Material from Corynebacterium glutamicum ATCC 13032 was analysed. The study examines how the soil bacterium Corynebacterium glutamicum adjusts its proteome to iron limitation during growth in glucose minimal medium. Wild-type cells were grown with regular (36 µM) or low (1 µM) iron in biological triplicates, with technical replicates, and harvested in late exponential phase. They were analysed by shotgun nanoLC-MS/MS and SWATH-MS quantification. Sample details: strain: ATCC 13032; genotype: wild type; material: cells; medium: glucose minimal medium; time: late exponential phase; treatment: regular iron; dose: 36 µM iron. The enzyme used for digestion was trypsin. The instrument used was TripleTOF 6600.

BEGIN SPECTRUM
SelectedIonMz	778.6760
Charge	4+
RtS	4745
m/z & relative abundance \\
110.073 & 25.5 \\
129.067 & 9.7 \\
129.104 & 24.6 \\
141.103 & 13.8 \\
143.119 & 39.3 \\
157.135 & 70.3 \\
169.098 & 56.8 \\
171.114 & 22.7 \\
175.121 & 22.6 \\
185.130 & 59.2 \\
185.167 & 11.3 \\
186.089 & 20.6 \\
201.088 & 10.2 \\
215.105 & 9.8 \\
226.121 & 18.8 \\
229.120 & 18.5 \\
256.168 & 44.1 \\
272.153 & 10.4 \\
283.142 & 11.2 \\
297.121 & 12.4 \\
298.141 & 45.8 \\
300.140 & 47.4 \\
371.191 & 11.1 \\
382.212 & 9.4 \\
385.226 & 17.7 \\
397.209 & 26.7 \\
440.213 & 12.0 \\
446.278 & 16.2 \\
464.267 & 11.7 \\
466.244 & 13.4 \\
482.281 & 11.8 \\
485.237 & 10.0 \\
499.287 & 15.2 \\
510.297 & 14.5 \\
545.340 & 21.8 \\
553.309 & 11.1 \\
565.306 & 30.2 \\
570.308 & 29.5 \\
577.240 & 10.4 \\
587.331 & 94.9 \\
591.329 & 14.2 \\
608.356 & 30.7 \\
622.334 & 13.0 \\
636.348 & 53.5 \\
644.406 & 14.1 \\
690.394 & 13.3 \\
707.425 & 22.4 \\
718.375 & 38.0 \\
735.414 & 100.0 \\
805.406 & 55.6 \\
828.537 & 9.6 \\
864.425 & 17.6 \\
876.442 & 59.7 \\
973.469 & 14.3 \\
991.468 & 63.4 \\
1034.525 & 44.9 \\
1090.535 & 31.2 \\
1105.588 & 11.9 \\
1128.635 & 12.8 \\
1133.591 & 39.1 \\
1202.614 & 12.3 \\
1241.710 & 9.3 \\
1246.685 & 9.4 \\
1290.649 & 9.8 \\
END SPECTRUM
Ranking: {"AIAVEGQPAEVLVQQAEHLNADAIVVGNKK": "90%"}
PTMs: none | Monoisotopic mass: 3110.6724 Da | Error: +0.8 ppm | Intensity explained: 28% | Protein: Universal stress protein UspA and related nucleotide-binding proteins (Cgl1407, Q8NQM7) | Location: 95-124 | Order not shown by the fragments: A1-I2, V4-H18, N20-D22, A23-I24, G27-K30
Fragment annotation:
- 110.07: imm H
- 129.10: y1-H2O
- 157.14: a2
- 185.13: b2
- 256.17: b3
- 283.14: int GQP
- 298.14: int PAE
- 371.19: int ADAI
- 397.21: int PAEV
- 446.28: y4
- 499.29: y10-NH3²⁺
- 510.30: int PAEVL
- 545.34: y5
- 644.41: y6
- 828.54: y8
- 1128.64: y11
- 1133.59: b22-H2O²⁺
- 1241.71: y12
Probable second peptide in the scan: GITNLHVPSDVIVDASMPAMIR, 3+, precursor 779.41. Ions: b2 171.11, y1 175.12, y5 587.33, b6 636.35, y6 718.38, b7 735.41, y7 805.41, y8 876.44, y9 991.47, b10 1034.53, y10 1090.54, b12 1246.69